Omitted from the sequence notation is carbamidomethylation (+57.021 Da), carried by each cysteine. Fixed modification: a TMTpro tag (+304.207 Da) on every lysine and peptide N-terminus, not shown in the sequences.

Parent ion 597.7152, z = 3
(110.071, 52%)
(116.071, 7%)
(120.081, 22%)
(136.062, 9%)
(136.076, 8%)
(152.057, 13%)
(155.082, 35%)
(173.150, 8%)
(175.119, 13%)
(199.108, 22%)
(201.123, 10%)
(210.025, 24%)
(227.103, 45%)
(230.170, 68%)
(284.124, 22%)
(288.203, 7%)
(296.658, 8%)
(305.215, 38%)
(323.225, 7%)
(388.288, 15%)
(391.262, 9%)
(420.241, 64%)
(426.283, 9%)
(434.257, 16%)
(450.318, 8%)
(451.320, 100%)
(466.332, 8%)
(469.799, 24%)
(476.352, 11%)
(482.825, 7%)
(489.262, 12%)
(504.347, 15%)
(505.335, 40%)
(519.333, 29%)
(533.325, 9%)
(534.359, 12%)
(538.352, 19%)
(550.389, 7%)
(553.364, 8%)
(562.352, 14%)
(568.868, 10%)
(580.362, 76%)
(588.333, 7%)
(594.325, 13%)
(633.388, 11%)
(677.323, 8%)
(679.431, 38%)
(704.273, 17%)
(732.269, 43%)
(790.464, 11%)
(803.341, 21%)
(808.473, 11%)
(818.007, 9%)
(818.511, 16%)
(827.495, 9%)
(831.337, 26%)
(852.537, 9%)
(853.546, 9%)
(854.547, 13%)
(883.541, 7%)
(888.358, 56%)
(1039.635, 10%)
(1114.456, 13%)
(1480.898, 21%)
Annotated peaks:
| m/z | ion |
|---|---|
| 451.320 | y1 |
| 550.389 | y2 |
| 827.495 | y4 |
| 426.283 | b2 2+ |
| 482.825 | b3 2+ |
| 136.076 | imm. Y |
| 305.215 | tag ion |
Assignment: KNIYNVK 90%
Calculated monoisotopic mass: 1790.1236 Da; Share of listed intensity explained: 14%; Bonds covered: 4 of 6; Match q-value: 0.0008; Protein match: Nesprin-2 (SYNE2, Q8WXH0); Species: Homo sapiens; Neutral mass: 1790.124 Da

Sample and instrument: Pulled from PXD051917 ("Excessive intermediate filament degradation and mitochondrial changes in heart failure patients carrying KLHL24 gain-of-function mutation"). The sample is from Homo sapiens. Digestion enzyme: trypsin. Instrument = Orbitrap Exploris 480; fragmentation = HCD.